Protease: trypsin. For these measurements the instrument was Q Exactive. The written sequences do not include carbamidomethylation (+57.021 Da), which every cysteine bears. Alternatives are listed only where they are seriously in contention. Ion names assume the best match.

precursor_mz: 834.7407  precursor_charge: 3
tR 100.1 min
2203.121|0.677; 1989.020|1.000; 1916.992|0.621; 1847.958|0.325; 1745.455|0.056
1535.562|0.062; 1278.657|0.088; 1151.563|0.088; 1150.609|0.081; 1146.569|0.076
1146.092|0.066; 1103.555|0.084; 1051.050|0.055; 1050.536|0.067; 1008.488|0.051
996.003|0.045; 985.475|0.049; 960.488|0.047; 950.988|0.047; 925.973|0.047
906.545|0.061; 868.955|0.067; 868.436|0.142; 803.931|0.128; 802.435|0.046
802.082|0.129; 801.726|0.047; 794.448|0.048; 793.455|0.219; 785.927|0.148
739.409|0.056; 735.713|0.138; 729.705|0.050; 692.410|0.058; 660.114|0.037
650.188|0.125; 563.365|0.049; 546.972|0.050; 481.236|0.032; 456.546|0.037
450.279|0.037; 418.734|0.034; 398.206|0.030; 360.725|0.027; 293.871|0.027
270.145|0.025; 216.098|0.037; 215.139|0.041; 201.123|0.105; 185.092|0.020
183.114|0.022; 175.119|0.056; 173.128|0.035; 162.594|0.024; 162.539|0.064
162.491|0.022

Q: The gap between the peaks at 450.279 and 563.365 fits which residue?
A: The distance between the peaks is 113.086, which fits the residue mass of leucine or isoleucine (L/I), 113.084.

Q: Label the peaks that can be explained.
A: 175.119 y1; 450.279 y3; 563.365 y4; 692.410 y5; 793.455 y6; 906.545 y7; 1150.609 y9; 1278.657 y10; 739.409 y12++; 803.931 y13++; 868.436 y14++; 1008.488 y16++; 1151.563 y19++; 201.123 b2; 1989.020 y17-H3PO4; 1146.092 y20-H3PO4++; 183.114 b2-H2O; 270.145 b3-H2O; 398.206 b4-H2O; 173.128 a2; 802.082 parent-H3PO4+++; 215.139 LT internal; 216.098 SQ internal

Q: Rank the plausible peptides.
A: LSSQAS[+79.9663]LEEAKQDELTEIFKR, probability 0.90; else LSS[+79.9663]QASLEEAKQDELTEIFKR, probability 0.10
The site of the modification is ambiguous.